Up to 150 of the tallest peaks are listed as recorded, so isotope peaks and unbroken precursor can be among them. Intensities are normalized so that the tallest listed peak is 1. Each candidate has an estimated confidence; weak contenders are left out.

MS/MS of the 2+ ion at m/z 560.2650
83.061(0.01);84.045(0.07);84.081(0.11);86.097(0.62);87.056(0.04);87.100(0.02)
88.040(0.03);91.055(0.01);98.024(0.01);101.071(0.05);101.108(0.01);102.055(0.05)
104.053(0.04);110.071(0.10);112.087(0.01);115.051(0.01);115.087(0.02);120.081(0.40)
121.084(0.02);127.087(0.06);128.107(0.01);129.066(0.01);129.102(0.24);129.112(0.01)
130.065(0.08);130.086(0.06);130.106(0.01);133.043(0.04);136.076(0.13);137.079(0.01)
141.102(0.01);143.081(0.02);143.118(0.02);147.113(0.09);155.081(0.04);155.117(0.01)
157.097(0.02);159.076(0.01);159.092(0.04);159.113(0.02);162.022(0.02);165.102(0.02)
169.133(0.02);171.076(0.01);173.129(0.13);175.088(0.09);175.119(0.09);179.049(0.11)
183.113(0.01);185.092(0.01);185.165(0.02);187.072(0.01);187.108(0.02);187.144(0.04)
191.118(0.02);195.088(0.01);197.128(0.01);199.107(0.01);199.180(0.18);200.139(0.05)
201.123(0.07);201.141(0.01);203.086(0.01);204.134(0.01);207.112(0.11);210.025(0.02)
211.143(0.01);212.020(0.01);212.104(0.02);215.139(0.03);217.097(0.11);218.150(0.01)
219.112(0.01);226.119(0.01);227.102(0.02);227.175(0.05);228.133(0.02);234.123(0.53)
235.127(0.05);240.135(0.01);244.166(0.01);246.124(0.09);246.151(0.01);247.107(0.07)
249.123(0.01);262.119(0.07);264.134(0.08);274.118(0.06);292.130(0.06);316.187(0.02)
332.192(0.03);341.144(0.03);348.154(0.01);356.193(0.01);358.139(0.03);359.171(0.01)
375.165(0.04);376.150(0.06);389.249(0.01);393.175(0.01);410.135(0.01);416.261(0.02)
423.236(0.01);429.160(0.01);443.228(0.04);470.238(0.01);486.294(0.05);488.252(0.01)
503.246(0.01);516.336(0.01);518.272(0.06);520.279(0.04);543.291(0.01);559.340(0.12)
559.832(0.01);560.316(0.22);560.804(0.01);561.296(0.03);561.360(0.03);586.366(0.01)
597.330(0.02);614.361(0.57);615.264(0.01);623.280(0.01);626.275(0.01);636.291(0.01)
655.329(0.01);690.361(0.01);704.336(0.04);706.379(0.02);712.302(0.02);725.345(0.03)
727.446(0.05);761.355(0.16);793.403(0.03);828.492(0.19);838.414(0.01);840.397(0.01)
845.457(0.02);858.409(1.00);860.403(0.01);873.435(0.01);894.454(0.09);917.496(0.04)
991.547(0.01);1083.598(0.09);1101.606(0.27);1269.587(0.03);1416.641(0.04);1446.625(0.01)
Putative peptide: NFPGGEWGGAK
Assignment confidence: very strong
Not ruled out: none
Chemical formula: C51H70N14O15
Error: +0.8 ppm
Bonds covered: 8 of 10
Measured neutral mass: 1118.515 Da
Stretches of unproven order: G5-E6
Labelled peaks: E-H2O immonium at 84.045 | K-NH3 immonium at 84.081 | a1 at 87.056 | K immonium at 101.108 | E immonium at 102.055 | F immonium at 120.081 | F immonium 13C at 121.084 | y1-H2O at 129.102 | y1-NH3 at 130.086 | y1 at 147.113 | W immonium at 159.092 | y2-H2O at 200.139 | y2-NH3 at 201.123 | y2-H2O 13C at 201.141 | PGG internal at 212.104 | y2 at 218.150 | a2 at 234.123 | a2 13C at 235.127 | b2 at 262.119 | y4 at 332.192 | PGGE internal at 341.144 | b3 at 359.171 | y10++ at 503.246 | y5 at 518.272 | y7 at 704.336 | y8 at 761.355 | y9-H2O at 840.397 | y9 at 858.409

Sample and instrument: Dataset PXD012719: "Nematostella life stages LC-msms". Sample species: Nematostella vectensis. Proteins were cut into peptides with trypsin. Instrument | Q Exactive. Processing: isotope clusters collapsed and converted to charge 1; other peaks left as measured.